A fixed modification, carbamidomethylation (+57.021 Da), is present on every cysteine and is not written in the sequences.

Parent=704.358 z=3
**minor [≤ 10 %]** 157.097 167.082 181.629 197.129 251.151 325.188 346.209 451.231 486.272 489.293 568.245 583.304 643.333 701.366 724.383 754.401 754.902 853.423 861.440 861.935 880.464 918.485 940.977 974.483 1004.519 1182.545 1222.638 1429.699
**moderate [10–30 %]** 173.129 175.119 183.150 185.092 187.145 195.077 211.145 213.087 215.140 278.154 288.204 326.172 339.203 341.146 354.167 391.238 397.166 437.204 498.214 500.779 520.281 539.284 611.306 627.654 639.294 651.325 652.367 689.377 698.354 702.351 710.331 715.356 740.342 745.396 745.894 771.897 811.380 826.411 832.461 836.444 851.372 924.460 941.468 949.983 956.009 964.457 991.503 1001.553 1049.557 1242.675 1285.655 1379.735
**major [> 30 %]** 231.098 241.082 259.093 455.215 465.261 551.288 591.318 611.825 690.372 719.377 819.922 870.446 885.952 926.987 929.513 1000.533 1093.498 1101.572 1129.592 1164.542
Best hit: EEITMQHLEAPLQAEIMK
Estimated probability: 0.99
PTMs: none
Molecular formula: C91H151N23O30S2
Monoisotopic mass: 2110.0439 Da
Neutral mass: 2110.052 Da
Fragment assignments: 183.150 internal PL-CO | 211.145 internal PL | 231.098 a2+ | 241.082 b2-H2O+ | 251.151 internal HL | 259.093 b2+ | 278.154 y2+ | 339.203 internal PLQ | 354.167 b3-H2O+ | 391.238 y3+ | 397.166 internal MQH | 451.231 internal HLEA | 455.215 b4-H2O+ | 465.261 y8++ | 498.214 internal TMQH | 500.779 y9++ | 520.281 y4+ | 539.284 internal PLQAE | 591.318 y5+ | 652.367 internal PLQAEI | 690.372 y12++ | 698.354 p-H2O+++ | 701.366 y6-H2O+ | 702.351 y6-NH3+ | 719.377 y6+ | 745.396 y13-H2O++ | 745.894 y13-NH3++ | 754.401 y13++ | 754.902 y13++ isotope | 819.922 y14++ | 832.461 y7+ | 851.372 b7-H2O+ | 861.440 y15-H2O++ | 861.935 y15-NH3++ | 870.446 y15++ | 926.987 y16++ | 929.513 y8+ | 964.457 b8-H2O+ | 991.503 y17++ | 1093.498 b9-H2O+ | 1129.592 y10+ | 1164.542 b10-H2O+ | 1182.545 b10+ | 1242.675 y11+ | 1379.735 y12+
Likely also present: ITQEVLGAHDGGVFGLCALR [z=3] - 175.119 y1+ | 215.140 b2+ | 288.204 y2+ | 689.377 y6+ | 836.444 y7+ | 1049.557 y10+ | 1429.699 y14+

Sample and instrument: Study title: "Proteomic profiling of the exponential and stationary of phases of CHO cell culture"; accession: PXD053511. The analysed material came from Cricetulus griseus. Sample conditions: strain: CHO-K1GS (non-antibody producing); material: cell pellet; medium: CD FortiCHO with 4 mM L-glutamine; treatment: cycloheximide before harvest; dose: 100 µg/ml for 5 min; time: 96 h (exponential phase). The digestion used trypsin. Instrument and fragmentation method: Orbitrap Eclipse, HCD.